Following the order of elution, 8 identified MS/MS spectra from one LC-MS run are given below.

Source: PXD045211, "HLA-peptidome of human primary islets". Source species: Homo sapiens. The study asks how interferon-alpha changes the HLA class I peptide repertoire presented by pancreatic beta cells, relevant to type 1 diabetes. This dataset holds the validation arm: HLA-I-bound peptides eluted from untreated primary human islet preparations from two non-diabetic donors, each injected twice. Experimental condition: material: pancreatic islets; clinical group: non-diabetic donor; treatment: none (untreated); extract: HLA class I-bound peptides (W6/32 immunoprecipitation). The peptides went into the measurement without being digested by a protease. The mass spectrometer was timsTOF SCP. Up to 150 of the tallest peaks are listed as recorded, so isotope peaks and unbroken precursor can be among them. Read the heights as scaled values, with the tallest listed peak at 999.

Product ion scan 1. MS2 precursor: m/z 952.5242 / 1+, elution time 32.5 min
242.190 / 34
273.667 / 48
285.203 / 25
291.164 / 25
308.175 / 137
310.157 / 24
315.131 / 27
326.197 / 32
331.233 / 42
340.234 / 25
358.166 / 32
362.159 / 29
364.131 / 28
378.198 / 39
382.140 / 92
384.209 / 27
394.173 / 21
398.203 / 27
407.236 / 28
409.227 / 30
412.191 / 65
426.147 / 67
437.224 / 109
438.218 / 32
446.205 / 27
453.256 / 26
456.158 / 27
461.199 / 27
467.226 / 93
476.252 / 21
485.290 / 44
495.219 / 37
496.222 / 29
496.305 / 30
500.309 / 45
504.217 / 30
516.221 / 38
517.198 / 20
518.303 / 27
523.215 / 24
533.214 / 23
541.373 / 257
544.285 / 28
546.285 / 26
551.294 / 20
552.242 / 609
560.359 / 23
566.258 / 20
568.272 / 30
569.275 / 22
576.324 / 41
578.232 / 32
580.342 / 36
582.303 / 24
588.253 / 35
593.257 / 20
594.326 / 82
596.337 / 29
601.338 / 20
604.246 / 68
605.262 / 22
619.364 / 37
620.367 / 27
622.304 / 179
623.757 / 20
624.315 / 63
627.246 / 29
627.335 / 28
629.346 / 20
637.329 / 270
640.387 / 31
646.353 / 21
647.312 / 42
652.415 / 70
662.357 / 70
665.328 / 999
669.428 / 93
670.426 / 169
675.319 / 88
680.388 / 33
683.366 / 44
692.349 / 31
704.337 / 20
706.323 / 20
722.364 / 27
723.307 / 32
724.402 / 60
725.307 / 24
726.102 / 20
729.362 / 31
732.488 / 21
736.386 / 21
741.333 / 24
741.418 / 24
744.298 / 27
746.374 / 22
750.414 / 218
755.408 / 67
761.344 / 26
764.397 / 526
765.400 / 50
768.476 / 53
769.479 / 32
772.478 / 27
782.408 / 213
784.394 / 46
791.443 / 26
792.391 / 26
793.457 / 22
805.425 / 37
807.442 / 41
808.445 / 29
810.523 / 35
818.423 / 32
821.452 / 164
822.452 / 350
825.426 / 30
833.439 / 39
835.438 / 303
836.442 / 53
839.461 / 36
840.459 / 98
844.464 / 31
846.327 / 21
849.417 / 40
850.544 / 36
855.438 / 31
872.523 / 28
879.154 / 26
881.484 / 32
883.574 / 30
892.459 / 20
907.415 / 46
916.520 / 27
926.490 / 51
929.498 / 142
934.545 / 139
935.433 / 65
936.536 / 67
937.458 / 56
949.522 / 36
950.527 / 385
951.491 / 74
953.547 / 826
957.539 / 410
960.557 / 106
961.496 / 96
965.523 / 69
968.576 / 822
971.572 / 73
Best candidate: AVHEDIVAV
ID confidence: secure, 99%
Runners-up: none close
Fragment annotation: 665.328 -> b6, 552.242 -> b5, 764.397 -> b7, 835.438 -> b8, 637.329 -> a6, 782.408 -> y7, 308.175 -> b3, 437.224 -> b4, 382.140 -> internal-HED, 836.442 -> b8 M+1, 765.400 -> b7 M+1, 647.312 -> b6-H2O, 807.442 -> a8, 495.219 -> internal-HEDI, 358.166 -> internal-EDI, 881.484 -> y8, 409.227 -> a4, 808.445 -> a8 M+1, 627.335 -> y6-H2O, 364.131 -> internal-HED-H2O, 746.374 -> b7-H2O

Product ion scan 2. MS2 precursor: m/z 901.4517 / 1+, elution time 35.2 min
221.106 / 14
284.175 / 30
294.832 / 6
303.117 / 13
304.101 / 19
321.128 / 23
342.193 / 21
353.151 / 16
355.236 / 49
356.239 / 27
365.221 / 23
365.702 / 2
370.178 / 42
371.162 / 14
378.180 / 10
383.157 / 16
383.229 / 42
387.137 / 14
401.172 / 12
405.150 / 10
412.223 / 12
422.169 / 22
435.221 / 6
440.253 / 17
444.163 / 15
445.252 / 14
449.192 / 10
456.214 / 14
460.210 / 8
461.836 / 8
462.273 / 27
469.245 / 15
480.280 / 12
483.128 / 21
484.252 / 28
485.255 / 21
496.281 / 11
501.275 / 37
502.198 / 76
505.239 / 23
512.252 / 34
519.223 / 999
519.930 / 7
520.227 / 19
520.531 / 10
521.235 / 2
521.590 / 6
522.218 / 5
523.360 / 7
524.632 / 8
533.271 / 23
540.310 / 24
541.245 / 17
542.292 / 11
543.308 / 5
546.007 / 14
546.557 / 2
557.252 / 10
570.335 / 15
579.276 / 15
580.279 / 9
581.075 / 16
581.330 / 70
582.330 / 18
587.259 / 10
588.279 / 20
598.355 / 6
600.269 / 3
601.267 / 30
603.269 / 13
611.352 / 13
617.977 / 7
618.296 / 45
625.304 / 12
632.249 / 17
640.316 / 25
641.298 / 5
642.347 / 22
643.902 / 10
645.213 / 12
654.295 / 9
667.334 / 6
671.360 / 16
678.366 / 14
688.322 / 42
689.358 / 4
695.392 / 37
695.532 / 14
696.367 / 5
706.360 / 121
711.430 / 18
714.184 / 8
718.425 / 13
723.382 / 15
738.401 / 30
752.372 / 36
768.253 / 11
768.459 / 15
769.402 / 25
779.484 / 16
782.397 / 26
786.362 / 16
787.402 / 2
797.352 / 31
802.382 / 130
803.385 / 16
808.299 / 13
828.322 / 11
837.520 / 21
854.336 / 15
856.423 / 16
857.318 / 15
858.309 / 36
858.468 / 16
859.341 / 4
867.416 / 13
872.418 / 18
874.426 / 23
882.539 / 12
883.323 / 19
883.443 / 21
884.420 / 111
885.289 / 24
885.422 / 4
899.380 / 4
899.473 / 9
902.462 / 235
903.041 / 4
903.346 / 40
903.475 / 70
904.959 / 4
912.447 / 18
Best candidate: VPSVPTNGM
ID confidence: secure, 99%
Runners-up: none close
Fragment annotation: 519.223 -> y5, 802.382 -> y8, 884.420 -> precursor-NH3, 502.198 -> y5-NH3, 581.330 -> b6, 355.236 -> a4, 618.296 -> y6, 370.178 -> internal-PTNG, 383.229 -> b4, 695.392 -> b7, 752.372 -> b8, 601.267 -> y6-NH3, 462.273 -> b5-H2O, 365.221 -> b4-H2O, 321.128 -> y3, 422.169 -> y4, 883.443 -> precursor-H2O, 520.227 -> y5 M+1, 582.330 -> b6 M+1, 803.385 -> y8 M+1, 678.366 -> b7-NH3, 303.117 -> y3-H2O, 412.223 -> internal-VPTN, 480.280 -> b5, 405.150 -> y4-NH3, 885.422 -> precursor-NH3 M+1, 600.269 -> y6-H2O, 521.235 -> y5 M+2

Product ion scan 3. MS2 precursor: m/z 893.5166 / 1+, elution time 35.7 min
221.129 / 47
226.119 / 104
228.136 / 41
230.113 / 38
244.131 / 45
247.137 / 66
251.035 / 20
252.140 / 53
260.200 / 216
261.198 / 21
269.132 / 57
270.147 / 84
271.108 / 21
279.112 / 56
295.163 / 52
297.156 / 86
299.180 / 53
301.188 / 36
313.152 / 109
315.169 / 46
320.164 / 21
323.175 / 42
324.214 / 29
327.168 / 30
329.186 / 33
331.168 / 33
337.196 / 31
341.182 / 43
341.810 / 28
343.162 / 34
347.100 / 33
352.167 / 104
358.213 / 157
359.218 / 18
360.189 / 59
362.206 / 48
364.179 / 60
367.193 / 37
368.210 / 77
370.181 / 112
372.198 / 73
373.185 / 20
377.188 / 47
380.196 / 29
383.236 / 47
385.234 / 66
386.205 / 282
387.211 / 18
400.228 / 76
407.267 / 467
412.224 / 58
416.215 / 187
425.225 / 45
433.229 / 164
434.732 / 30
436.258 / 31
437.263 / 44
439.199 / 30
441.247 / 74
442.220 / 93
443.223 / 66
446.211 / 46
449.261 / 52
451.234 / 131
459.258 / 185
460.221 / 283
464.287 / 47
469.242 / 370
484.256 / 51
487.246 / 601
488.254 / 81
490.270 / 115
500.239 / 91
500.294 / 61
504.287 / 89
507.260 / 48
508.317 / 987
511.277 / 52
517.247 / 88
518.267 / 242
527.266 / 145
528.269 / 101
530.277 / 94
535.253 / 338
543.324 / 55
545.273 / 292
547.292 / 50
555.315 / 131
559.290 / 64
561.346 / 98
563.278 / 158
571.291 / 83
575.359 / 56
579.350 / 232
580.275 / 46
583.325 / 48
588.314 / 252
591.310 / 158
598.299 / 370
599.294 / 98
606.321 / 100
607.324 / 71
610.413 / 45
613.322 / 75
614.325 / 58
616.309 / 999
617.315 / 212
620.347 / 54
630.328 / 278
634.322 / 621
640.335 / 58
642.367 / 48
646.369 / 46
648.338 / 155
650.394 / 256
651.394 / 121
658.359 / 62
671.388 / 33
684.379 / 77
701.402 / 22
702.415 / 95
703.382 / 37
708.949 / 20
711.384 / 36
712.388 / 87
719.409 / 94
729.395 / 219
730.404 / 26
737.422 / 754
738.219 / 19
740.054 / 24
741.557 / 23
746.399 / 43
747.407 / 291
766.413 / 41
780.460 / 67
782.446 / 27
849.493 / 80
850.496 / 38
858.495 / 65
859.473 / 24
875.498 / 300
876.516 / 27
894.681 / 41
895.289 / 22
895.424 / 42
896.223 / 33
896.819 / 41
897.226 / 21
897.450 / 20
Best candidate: GVSAATFLK
ID confidence: secure, 99%
Runners-up: none close
Fragment annotation: 616.309 -> b7-H2O, 508.317 -> y4, 737.422 -> y7, 634.322 -> b7, 487.246 -> b6, 407.267 -> y3, 469.242 -> b6-H2O, 875.498 -> precursor-H2O, 747.407 -> b8, 386.205 -> b5, 650.394 -> y6, 579.350 -> y5, 729.395 -> b8-H2O, 260.200 -> y2, 617.315 -> b7-H2O M+1, 459.258 -> a6, 358.213 -> a5, 651.394 -> y6 M+1, 606.321 -> a7, 561.346 -> y5-H2O, 719.409 -> y7-H2O, 297.156 -> b4-H2O, 488.254 -> b6 M+1, 607.324 -> a7 M+1, 362.206 -> internal-TFL, 315.169 -> b4, 244.131 -> b3, 230.113 -> internal-SAA, 331.168 -> internal-SAAT, 329.186 -> internal-VSAA, 876.516 -> precursor-H2O M+1, 730.404 -> b8-H2O M+1, 320.164 -> internal-ATF, 387.211 -> b5 M+1, 359.218 -> a5 M+1

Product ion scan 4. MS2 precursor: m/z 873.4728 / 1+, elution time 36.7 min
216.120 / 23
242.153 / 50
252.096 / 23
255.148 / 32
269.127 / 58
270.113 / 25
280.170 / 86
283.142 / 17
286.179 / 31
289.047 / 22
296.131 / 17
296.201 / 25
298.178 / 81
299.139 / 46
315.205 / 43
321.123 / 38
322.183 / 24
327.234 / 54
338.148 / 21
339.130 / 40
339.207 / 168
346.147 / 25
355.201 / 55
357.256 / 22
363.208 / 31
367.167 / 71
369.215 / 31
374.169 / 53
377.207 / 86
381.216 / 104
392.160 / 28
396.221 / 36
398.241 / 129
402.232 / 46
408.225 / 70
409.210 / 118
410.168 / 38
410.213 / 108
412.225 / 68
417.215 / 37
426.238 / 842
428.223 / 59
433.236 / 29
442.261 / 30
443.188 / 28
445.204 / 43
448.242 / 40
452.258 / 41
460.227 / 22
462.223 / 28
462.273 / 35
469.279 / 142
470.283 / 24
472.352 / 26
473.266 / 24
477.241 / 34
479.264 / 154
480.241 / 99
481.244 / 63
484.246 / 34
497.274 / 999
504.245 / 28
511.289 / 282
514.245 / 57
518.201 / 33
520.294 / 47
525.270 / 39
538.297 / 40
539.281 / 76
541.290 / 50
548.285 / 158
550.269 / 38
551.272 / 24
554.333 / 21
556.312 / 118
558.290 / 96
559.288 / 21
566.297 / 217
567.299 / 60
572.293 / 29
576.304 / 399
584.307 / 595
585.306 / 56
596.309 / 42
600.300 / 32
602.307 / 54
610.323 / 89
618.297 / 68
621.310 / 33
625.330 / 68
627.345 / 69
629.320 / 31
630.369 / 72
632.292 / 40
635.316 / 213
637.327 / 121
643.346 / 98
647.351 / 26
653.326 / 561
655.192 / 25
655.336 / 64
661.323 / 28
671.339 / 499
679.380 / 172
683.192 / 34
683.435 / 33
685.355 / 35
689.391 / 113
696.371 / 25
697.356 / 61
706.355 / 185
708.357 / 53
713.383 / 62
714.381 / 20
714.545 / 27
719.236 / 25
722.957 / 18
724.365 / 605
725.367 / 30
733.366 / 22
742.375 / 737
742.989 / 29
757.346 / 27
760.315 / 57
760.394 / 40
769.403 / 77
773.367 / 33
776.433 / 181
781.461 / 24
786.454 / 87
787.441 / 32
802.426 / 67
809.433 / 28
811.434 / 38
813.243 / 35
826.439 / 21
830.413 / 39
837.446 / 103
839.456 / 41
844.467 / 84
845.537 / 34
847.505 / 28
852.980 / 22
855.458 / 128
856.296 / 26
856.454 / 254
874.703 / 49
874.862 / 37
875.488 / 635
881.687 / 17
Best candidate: SPLQASSAL
ID confidence: secure, 99%
Runners-up: none close
Fragment annotation: 497.274 -> b5, 426.238 -> b4, 742.375 -> b8, 724.365 -> b8-H2O, 584.307 -> b6, 653.326 -> b7-H2O, 671.339 -> b7, 576.304 -> y6, 856.454 -> precursor-NH3, 566.297 -> b6-H2O, 339.207 -> internal-PLQ, 479.264 -> b5-H2O, 469.279 -> a5, 398.241 -> a4, 855.458 -> precursor-H2O, 556.312 -> a6, 409.210 -> b4-NH3, 689.391 -> y7, 480.241 -> b5-NH3, 643.346 -> a7, 558.290 -> y6-H2O, 377.207 -> y4, 298.178 -> b3, 769.403 -> y8-NH3, 408.225 -> b4-H2O, 481.244 -> b5-NH3 M+1, 567.299 -> b6-H2O M+1, 585.306 -> b6 M+1, 374.169 -> internal-QASS, 242.153 -> internal-LQ, 448.242 -> y5, 725.367 -> b8-H2O M+1, 470.283 -> a5 M+1, 559.288 -> y6-H2O M+1, 714.381 -> a8

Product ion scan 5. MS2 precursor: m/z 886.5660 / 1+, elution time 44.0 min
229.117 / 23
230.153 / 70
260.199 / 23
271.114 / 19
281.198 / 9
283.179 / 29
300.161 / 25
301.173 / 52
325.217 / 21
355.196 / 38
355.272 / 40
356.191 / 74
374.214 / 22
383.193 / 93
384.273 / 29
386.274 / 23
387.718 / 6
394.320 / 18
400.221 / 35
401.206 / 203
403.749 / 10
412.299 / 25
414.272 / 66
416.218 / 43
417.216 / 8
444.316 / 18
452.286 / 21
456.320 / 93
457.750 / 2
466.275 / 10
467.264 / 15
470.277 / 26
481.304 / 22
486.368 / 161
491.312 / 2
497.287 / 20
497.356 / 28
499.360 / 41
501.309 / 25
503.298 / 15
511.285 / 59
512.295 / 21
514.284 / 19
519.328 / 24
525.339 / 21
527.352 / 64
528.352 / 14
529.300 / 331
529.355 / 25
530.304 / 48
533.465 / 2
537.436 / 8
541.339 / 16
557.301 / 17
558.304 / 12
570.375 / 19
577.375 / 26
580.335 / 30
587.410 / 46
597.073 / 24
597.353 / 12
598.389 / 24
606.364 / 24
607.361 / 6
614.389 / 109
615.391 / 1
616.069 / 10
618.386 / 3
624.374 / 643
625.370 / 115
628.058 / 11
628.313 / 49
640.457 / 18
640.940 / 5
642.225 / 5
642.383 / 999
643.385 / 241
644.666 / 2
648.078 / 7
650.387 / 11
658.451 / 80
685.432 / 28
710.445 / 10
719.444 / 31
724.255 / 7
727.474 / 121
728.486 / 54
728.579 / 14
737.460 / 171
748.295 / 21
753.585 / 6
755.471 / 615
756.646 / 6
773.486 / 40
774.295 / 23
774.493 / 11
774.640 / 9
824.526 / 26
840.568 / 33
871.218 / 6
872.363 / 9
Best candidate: LDATKLLL
ID confidence: secure, 99%
Runners-up: none close
Fragment annotation: 642.383 -> b6, 624.374 -> b6-H2O, 755.471 -> b7, 529.300 -> b5, 643.385 -> b6 M+1, 401.206 -> b4, 737.460 -> b7-H2O, 486.368 -> y4, 727.474 -> a7, 625.370 -> b6-H2O M+1, 614.389 -> a6, 456.320 -> internal-TKLL, 383.193 -> b4-H2O, 658.451 -> y6, 230.153 -> internal-TK, 414.272 -> internal-ATKL, 511.285 -> b5-H2O, 728.486 -> a7 M+1, 530.304 -> b5 M+1, 587.410 -> y5, 416.218 -> internal-DATK, 355.272 -> internal-KLL, 773.486 -> y7, 300.161 -> b3, 501.309 -> a5, 229.117 -> b2, 512.295 -> b5-H2O M+1, 774.493 -> y7 M+1, 417.216 -> internal-DATK M+1, 615.391 -> a6 M+1

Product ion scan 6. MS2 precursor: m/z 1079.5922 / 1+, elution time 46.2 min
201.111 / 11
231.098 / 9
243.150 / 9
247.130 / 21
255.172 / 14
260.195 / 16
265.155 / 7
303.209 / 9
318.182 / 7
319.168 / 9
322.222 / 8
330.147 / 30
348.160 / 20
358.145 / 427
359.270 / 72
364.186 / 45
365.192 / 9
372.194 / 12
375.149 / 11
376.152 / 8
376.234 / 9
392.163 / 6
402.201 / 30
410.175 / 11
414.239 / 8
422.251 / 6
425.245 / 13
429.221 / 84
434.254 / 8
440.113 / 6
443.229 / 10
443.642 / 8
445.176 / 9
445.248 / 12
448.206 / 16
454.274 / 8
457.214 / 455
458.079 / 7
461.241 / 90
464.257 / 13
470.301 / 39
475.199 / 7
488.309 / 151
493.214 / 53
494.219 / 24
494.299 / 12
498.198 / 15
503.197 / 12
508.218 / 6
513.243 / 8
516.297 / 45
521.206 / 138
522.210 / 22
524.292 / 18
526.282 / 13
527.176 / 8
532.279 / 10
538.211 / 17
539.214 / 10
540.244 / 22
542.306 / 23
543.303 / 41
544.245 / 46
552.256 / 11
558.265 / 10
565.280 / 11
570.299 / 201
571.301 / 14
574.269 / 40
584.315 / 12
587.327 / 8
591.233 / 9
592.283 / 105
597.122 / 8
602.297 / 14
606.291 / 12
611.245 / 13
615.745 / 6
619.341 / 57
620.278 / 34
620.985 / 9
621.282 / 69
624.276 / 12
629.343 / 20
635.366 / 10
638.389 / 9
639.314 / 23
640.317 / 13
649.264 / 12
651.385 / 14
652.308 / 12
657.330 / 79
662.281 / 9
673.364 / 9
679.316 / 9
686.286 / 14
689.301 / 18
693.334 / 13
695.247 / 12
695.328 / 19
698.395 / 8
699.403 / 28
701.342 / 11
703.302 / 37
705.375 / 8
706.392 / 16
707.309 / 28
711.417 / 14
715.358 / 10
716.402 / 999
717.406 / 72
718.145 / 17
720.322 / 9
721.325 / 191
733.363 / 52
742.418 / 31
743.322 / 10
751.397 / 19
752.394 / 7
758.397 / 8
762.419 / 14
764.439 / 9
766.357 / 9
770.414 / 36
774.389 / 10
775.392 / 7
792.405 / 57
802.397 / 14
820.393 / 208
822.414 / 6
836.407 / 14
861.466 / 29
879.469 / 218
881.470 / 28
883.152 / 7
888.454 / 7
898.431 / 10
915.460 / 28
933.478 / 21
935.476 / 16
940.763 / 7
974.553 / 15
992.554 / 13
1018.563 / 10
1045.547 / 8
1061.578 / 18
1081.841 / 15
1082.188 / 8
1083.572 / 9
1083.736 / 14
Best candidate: SIYPMEVLK
ID confidence: secure, 99%
Runners-up: none close
Fragment annotation: 716.402 -> y6, 457.214 -> internal-PMEV, 358.145 -> internal-PME, 879.469 -> y7, 820.393 -> b7, 570.299 -> internal-PMEVL, 721.325 -> b6, 488.309 -> y4, 521.206 -> internal-YPME, 592.283 -> b5, 461.241 -> b4, 717.406 -> y6 M+1, 359.270 -> y3, 792.405 -> a7, 364.186 -> b3, 574.269 -> b5-H2O, 470.301 -> y4-H2O, 861.466 -> y7-H2O, 915.460 -> b8-H2O, 522.210 -> internal-YPME M+1, 933.478 -> b8, 1061.578 -> precursor-H2O, 260.195 -> y2, 974.553 -> y8-H2O, 571.301 -> internal-PMEVL M+1, 693.334 -> a6, 992.554 -> y8, 443.229 -> b4-H2O, 365.192 -> b3 M+1, 698.395 -> y6-H2O, 392.163 -> internal-YPM

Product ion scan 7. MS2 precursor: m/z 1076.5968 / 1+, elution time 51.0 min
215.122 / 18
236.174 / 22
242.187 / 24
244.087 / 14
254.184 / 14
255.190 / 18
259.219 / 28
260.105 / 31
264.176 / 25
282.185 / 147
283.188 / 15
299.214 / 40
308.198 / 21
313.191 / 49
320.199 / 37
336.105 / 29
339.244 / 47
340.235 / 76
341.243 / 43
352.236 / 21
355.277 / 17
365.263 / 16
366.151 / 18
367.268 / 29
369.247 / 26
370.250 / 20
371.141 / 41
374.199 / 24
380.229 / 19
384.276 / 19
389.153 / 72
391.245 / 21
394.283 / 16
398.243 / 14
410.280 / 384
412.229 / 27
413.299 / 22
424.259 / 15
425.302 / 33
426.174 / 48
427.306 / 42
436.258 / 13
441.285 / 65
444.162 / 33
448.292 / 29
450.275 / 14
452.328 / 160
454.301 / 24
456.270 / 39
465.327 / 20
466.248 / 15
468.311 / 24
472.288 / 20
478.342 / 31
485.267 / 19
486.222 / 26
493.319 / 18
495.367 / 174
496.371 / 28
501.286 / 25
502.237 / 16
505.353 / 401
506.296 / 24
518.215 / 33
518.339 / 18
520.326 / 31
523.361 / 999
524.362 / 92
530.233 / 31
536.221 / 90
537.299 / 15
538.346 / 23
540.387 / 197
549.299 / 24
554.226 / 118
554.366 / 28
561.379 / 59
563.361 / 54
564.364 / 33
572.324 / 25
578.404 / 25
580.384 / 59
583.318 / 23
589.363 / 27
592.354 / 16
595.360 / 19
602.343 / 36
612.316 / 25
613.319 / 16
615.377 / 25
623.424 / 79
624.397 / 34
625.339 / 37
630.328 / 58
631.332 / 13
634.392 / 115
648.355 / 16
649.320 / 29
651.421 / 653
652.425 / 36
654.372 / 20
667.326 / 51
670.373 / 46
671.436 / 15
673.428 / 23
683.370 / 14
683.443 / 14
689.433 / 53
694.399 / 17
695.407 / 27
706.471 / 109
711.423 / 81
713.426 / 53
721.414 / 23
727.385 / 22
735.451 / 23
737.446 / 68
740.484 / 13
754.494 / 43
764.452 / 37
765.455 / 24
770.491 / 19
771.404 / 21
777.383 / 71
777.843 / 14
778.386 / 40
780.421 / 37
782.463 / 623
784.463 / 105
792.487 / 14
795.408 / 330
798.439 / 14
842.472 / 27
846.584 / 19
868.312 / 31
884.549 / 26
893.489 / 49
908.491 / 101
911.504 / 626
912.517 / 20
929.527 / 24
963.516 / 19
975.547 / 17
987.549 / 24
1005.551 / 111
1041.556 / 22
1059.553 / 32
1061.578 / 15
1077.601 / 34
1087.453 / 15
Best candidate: APLKLQMEF
ID confidence: secure, 99%
Runners-up: none close
Fragment annotation: 523.361 -> b5, 651.421 -> b6, 911.504 -> b8, 782.463 -> b7, 505.353 -> b5-H2O, 410.280 -> b4, 795.408 -> y6, 495.367 -> a5, 452.328 -> internal-PLKL, 282.185 -> b3, 554.226 -> y4, 634.392 -> b6-NH3, 1005.551 -> y8, 908.491 -> y7, 524.362 -> b5 M+1, 536.221 -> y4-H2O, 711.423 -> internal-PLKLQM, 623.424 -> a6, 389.153 -> internal-QME, 777.383 -> y6-H2O, 580.384 -> internal-PLKLQ, 667.326 -> y5, 893.489 -> b8-H2O, 426.174 -> y3, 339.244 -> internal-PLK, 371.141 -> internal-QME-H2O, 778.386 -> y6-H2O M+1, 764.452 -> b7-H2O, 652.425 -> b6 M+1, 1059.553 -> precursor-NH3, 260.105 -> internal-QM, 496.371 -> a5 M+1, 501.286 -> internal-KLQM, 765.455 -> b7-H2O M+1, 987.549 -> y8-H2O, 242.187 -> internal-LK, 370.250 -> internal-KLQ, 912.517 -> b8 M+1, 355.277 -> internal-LKL, 502.237 -> internal-LQME, 283.188 -> b3 M+1, 254.184 -> a3

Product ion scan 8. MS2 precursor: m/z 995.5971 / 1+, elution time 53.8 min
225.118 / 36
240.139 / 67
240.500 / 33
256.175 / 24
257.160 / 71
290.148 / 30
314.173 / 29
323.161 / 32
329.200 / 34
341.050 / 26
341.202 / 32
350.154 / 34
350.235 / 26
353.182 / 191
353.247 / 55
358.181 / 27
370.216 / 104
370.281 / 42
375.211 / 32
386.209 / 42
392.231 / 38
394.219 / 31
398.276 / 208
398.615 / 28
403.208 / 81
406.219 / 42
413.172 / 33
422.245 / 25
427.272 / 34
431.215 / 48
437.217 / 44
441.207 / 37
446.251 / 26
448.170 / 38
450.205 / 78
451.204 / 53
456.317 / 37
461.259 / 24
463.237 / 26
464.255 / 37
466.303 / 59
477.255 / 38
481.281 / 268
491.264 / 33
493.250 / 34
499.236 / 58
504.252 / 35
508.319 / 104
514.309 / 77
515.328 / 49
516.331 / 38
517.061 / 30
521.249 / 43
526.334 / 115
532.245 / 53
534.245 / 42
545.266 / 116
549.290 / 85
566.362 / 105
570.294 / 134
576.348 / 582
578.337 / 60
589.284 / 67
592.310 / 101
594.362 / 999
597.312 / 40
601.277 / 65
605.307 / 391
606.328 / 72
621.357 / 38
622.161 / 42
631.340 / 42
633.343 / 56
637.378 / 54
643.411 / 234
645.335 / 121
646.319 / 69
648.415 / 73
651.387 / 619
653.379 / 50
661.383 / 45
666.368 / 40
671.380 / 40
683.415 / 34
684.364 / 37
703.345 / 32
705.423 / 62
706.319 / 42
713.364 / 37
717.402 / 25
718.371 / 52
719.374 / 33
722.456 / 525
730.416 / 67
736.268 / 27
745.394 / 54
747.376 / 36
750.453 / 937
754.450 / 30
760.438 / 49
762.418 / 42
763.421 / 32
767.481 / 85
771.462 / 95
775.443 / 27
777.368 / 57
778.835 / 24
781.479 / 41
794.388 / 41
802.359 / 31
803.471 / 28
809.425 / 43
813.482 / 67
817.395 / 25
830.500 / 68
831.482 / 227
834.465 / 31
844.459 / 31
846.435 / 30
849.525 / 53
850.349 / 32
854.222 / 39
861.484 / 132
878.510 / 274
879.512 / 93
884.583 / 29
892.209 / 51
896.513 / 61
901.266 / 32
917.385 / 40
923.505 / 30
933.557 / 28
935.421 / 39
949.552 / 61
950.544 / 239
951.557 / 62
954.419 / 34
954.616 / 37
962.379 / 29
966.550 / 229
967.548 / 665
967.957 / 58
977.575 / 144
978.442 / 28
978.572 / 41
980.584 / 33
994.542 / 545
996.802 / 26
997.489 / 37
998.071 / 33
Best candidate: [-17.0265]-QLQKLGVQV
ID confidence: secure, 99%
Runners-up: none close
Fragment annotation: 594.362 -> b5, 750.453 -> b7, 651.387 -> b6, 576.348 -> b5-H2O, 722.456 -> a7, 878.510 -> b8, 481.281 -> b4, 643.411 -> y6, 398.276 -> internal-KLGV, 353.182 -> b3, 977.575 -> precursor-H2O, 861.484 -> b8-NH3, 566.362 -> a5, 771.462 -> y7, 879.512 -> b8 M+1, 515.328 -> y5, 978.572 -> precursor-H2O M+1, 464.255 -> b4-NH3, 225.118 -> b2, 427.272 -> internal-QKLG, 754.450 -> y7-NH3, 884.583 -> y8